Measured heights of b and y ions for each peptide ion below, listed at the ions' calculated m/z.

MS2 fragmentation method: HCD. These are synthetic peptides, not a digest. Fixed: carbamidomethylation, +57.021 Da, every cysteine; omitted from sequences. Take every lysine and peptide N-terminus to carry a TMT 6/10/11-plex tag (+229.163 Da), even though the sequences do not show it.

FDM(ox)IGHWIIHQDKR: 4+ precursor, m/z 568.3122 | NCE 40
175.119;34.0 [y1]
266.692;81.0 [y2++]
324.206;2.0 [y3++]
377.239;13.0 [b1]
388.235;3.0 [y4++]
456.764;29.0 [y5++]
473.736;10.0 [b6++]
487.947;9.0 [y9+++]
492.266;100.0 [b2]
506.955;3.0 [y10+++]
513.306;43.0 [y6++]
532.377;40.0 [y2]
566.776;5.0 [b7++]
569.848;77.0 [y7++]
623.318;2.0 [b8++]
639.301;42.0 [b3]
647.404;5.0 [y3]
662.888;98.0 [y8++]
731.417;10.0 [y9++]
752.385;11.0 [b4]
759.928;15.0 [y10++]
775.462;16.0 [y4]
809.406;27.0 [b5]
816.470;3.0 [y11++]
912.521;15.0 [y5]
946.465;5.0 [b6]
1025.605;12.0 [y6]
1138.689;6.0 [y7]
1324.769;3.0 [y8]

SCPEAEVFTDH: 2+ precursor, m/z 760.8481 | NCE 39
156.077;100.0 [y1]
271.104;39.0 [y2]
317.202;13.0 [b1]
372.151;19.0 [y3]
477.233;38.0 [b2]
519.220;11.0 [y4]
574.286;1.0 [b3]
618.288;3.0 [y5]
703.328;31.0 [b4]
774.365;29.0 [b5]
818.368;1.0 [y7]
903.408;73.0 [b6]
1002.476;23.0 [b7]
1044.463;1.0 [y9]
1149.545;6.0 [b8]
1250.592;1.0 [b9]
1365.619;6.0 [b10]

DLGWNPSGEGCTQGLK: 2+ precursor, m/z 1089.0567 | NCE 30
345.197;63.6 [b1]
376.276;63.6 [y1]
458.281;36.4 [b2]
489.360;9.1 [y2]
515.303;45.5 [b3]
546.381;45.5 [y3]
674.440;18.2 [y4]
681.848;9.1 [y11++]
701.382;45.5 [b4]
775.488;18.2 [y5]
815.425;100.0 [b5]
992.540;27.3 [y7]
999.510;9.1 [b7]
1178.604;18.2 [y9]
1185.574;18.2 [b9]
1362.688;63.6 [y11]
1476.731;18.2 [y12]

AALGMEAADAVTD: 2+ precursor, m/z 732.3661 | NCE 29
134.045;2.7 [y1]
235.092;70.3 [y2]
301.207;5.4 [b1]
334.161;8.1 [y3]
372.244;10.8 [b2]
485.328;21.6 [b3]
542.350;29.7 [b4]
673.390;64.8 [b5]
802.433;100.0 [b6]
873.470;40.5 [b7]
944.507;24.3 [b8]
1059.534;59.4 [b9]
1130.571;75.7 [b10]
1229.640;32.4 [b11]

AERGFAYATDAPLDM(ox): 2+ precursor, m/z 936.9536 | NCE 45
166.053;58.0 [y1]
281.080;60.0 [y2]
301.207;34.0 [b1]
394.164;8.0 [y3]
430.250;30.0 [b2]
491.217;12.0 [y4]
512.774;26.0 [b7++]
548.293;16.0 [b8++]
586.351;14.0 [b3]
598.817;10.0 [b9++]
643.372;3.0 [b4]
656.330;100.0 [b10++]
691.849;3.0 [b11++]
740.375;3.0 [b12++]
790.441;5.0 [b5]
861.478;10.0 [b6]
1024.541;7.0 [b7]
1095.578;4.0 [b8]
1196.626;3.0 [b9]
1311.653;31.0 [b10]
1382.690;1.0 [b11]

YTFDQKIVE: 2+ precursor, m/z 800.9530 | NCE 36
393.234;34.0 [b1]
494.281;24.0 [b2]
621.350;77.0 [b6++]
641.350;15.0 [b3]
677.892;67.0 [b7++]
717.471;19.0 [y4]
727.426;48.0 [b8++]
756.377;100.0 [b4]
845.529;51.0 [y5]
884.435;23.0 [b5]
960.556;16.0 [y6]
1107.625;27.0 [y7]
1208.672;35.0 [y8]

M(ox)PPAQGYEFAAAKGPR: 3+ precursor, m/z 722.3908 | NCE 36
175.119;4.0 [y1]
329.193;6.0 [y3]
343.729;1.0 [y4++]
377.206;27.0 [b1]
379.248;2.0 [y5++]
414.766;2.0 [y6++]
450.285;3.0 [y7++]
474.258;1.0 [b2]
523.819;14.0 [y8++]
588.340;4.0 [y9++]
642.348;4.0 [b4]
669.872;3.0 [y10++]
698.383;8.0 [y11++]
757.488;5.0 [y5]
762.412;7.0 [y12++]
770.407;3.0 [b5]
797.931;9.0 [y13++]
827.428;7.0 [b6]
828.525;8.0 [y6]
846.457;31.0 [y14++]
894.983;100.0 [y15++]
899.562;10.0 [y7]
990.492;2.0 [b7]
1046.631;11.0 [y8]
1119.534;3.0 [b8]
1175.673;8.0 [y9]
1338.737;3.0 [y10]
1395.758;8.0 [y11]
1523.817;2.0 [y12]
1594.854;3.0 [y13]
1691.907;3.0 [y14]
1788.959;1.0 [y15]